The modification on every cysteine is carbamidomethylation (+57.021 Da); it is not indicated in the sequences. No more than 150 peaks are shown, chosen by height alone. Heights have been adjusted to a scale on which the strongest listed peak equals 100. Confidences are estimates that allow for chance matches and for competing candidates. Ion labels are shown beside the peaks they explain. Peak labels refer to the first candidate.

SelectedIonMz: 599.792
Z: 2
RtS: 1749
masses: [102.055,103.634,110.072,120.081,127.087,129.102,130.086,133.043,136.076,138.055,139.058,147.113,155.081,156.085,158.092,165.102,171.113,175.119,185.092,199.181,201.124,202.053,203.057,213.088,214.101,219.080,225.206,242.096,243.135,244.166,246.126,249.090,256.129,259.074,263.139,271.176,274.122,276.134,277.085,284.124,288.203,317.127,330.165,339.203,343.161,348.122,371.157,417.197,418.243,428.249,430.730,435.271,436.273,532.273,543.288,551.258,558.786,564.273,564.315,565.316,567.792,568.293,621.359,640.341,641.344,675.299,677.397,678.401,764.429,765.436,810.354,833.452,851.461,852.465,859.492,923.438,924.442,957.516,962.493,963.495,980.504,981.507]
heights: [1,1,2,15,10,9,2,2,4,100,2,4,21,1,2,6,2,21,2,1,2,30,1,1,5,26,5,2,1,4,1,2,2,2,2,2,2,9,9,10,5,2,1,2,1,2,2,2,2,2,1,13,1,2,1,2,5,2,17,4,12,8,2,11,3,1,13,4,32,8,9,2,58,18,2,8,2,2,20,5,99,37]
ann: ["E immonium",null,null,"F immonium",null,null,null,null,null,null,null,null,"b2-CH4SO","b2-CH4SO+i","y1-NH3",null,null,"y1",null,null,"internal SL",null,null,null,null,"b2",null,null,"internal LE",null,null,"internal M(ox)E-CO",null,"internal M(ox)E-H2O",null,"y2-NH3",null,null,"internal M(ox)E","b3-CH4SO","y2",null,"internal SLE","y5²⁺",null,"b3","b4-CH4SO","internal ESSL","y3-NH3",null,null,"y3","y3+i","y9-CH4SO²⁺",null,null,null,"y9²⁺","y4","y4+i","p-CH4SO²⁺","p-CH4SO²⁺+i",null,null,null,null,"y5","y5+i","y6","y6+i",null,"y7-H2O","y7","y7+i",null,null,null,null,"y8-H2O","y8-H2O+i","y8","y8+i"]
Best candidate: AM(ox)ESSLEFLR, 99%
PTMs: oxidation on M2; Elemental formula: C51H83N13O18S; Calculated mass: 1197.5700 Da; Explained intensity: 65%; Bond coverage: 9 of 9; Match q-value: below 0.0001; Neutral mass: 1197.569 Da; Residues the ladder does not order: none

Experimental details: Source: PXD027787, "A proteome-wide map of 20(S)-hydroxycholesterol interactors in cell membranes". The sample was obtained from Mus musculus. Digest: trypsin. Precursors were fragmented using HCD.